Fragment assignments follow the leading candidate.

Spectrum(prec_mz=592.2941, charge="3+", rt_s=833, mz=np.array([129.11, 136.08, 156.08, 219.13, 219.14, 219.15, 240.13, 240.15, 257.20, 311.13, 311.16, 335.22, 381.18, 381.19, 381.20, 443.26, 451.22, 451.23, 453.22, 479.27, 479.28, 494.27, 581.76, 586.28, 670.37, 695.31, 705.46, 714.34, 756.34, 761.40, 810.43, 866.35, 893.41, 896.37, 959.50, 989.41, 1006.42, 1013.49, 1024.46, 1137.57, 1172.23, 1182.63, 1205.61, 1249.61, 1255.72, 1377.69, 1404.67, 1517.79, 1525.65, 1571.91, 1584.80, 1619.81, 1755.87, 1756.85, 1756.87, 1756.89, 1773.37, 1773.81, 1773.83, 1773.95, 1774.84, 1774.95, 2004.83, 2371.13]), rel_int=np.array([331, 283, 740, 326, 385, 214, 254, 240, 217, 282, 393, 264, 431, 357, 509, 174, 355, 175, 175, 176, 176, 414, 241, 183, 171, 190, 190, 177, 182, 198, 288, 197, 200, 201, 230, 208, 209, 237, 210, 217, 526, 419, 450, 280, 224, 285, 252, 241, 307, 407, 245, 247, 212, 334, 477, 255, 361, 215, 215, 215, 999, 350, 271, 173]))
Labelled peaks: 156.08 -> y1; 381.19 -> y3; 494.27 -> y4; 581.76 -> y10++; 1404.67 -> y12; 670.37 -> b6; 1013.49 -> b9; 1619.81 -> b14; 240.13 -> b2-H2O; 1377.69 -> b12-NH3; 586.28 -> parent-H2O+++; 1774.84 -> parent
Leading candidate: EKLQNGDLDHMIPQH
Assignment confidence: 0.99
PTMs: none
Share of listed intensity explained: 24%
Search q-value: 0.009
Taxon: Homo sapiens

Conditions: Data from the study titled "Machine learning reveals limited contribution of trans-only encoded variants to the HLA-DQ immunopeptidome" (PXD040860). The sample originates from Homo sapiens. The sample: run type: fraction series; strain: IHW09063; material: HLA-homozygous B lymphoblastoid cells; medium: RPMI with 15% fetal bovine serum and sodium pyruvate; extract: HLA-DQ-bound peptides (SPVL3 antibody affinity eluate); fraction: RP-HPLC fraction 19. The peptides were measured without protease digestion. The peptides were measured on TripleTOF 5600.